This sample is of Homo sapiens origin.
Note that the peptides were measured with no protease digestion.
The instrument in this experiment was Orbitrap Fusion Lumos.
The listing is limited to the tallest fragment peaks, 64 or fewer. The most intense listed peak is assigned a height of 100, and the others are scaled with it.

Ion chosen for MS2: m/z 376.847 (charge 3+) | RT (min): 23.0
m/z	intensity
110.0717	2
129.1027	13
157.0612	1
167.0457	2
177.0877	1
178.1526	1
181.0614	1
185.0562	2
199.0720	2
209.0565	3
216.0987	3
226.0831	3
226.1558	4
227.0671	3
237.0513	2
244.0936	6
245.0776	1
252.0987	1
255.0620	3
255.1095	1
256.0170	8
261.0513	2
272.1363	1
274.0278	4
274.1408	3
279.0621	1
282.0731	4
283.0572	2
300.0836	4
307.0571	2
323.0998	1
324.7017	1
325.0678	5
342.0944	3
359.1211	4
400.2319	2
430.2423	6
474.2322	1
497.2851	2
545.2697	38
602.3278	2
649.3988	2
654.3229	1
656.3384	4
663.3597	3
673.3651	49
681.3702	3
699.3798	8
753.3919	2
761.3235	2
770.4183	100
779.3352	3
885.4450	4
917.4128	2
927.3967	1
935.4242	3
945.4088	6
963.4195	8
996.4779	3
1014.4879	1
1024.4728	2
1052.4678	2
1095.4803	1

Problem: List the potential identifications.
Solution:
- NEDPKDRPSA (prob. 0.99)

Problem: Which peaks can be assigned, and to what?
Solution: 177.0877: y2, 216.0987: a2, 226.0831: b2-H2O, 226.1558: internal-PK, 227.0671: b2-NH3, 244.0936: b2, 245.0776: internal-ED, 272.1363: internal-DR, 274.1408: y3, 342.0944: b3-NH3, 359.1211: b3, 400.2319: internal-KDR, 430.2423: y4, 497.2851: internal-PKDR, 545.2697: y5, 656.3384: y6-NH3, 673.3651: y6, 681.3702: internal-PKDRPS, 753.3919: y7-NH3, 770.4183: y7, 885.4450: y8, 935.4242: b8-NH3, 996.4779: y9-H2O, 1014.4879: y9